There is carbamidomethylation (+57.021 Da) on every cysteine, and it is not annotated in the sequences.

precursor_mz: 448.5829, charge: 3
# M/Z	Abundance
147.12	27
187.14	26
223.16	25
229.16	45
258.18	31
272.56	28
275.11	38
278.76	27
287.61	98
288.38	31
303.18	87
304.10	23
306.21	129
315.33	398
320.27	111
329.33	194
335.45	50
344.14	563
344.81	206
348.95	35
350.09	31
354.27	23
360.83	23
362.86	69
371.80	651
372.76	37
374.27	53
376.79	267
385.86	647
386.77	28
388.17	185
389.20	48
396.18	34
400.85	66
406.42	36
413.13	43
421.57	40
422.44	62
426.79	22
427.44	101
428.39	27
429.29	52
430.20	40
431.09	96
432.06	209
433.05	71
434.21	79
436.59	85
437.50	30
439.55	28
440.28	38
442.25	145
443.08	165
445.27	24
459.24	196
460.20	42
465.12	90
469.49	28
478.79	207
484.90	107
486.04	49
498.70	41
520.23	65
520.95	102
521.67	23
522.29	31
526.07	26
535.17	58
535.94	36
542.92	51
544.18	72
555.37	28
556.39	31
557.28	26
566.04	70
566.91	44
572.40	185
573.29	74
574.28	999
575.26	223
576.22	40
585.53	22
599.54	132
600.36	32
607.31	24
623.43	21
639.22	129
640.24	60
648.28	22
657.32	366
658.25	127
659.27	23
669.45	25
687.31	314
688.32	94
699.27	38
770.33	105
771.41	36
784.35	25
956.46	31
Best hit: AYHATILDAIQK, probability 99%
PTMs: none | Molecular formula: C61H98N16O18 | Precursor mass error: +1.8 ppm | Explained intensity: 55% | Cleavages seen: 8 of 11 | Neutral mass: 1342.727 Da
Peaks accounted for: y1 (147.12); y2 (275.11); y3 (388.17); y4 (459.24); y5 (574.28); y5 2+ (287.61); y6 (687.31); b4 (443.08); b5 (544.18); b6 (657.32); b6 2+ (329.33); b7 (770.33); b7 2+ (385.86); b9 (956.46); b9 2+ (478.79); b10 2+ (535.17); b11 2+ (599.54); b6-H2O (639.22); b6-H2O 2+ (320.27); b7-H2O 2+ (376.79); a3 or y6 2+ (344.14); y8-H2O 2+ or y4-NH3 (442.25); y3 13C (389.20); y4 13C (460.20); y5 13C (575.26); b6-H2O 13C (640.24); b6 13C (658.25); y6 13C (688.32); b7 13C (771.41)

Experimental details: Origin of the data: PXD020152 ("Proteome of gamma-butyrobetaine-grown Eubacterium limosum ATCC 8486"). Biological source: Eubacterium limosum. Conditions of this sample: strain: ATCC 8486; genome: CP019962.1; material: cells; treatment: gamma-butyrobetaine as growth substrate; dose: 50 mM; medium: defined anaerobic low salt medium. Digestion was done with trypsin. Mass spectrometer: Orbitrap Fusion. MS2 resolution: low (0.5 m/z tolerance).